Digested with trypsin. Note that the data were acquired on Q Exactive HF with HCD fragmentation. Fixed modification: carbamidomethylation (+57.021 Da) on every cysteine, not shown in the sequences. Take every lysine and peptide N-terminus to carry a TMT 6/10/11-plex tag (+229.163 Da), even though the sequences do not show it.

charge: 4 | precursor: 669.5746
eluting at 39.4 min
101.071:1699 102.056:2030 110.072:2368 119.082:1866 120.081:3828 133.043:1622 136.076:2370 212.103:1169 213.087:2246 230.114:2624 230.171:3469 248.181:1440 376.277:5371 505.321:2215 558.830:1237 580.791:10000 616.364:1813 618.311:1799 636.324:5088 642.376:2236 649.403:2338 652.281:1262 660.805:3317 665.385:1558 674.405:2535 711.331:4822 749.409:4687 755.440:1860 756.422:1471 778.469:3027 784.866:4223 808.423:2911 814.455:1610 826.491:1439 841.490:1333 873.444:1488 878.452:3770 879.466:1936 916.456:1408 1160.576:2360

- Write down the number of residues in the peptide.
  18 amino acid residues.

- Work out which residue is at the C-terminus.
  Lysine, K.

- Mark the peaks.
  376.277 = y1, 505.321 = y2, 642.376 = y3, 756.422 = y4, 916.456 = y5, 1160.576 = y7, 580.791 = y7²⁺, 660.805 = y8²⁺, 711.331 = y9²⁺, 784.866 = y10²⁺, 636.324 = b4, 749.409 = b5, 878.452 = b6, 618.311 = b4-H2O, 814.455 = b6-CH4SO, 212.103 = int. TQ-H2O, 230.114 = int. TQ, 101.071 = imm Q, 102.056 = imm E, 110.072 = imm H, 120.081 = imm F, 133.043 = imm C(cam), 230.171 = whole tag

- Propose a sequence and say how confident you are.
  M[Oxidation]TGTLETQFTCPFCNHEK
Confidence: very strong, 99%

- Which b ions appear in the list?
  b4, b5 and b6.

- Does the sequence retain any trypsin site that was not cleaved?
  No missed sites.

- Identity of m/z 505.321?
  Ion y2 is the peak at m/z 505.321: the last 2 residues (EK), charge 1+.

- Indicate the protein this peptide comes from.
  Transcription elongation factor 1 homolog (Elof1, A6JNZ0), residues 16 to 33.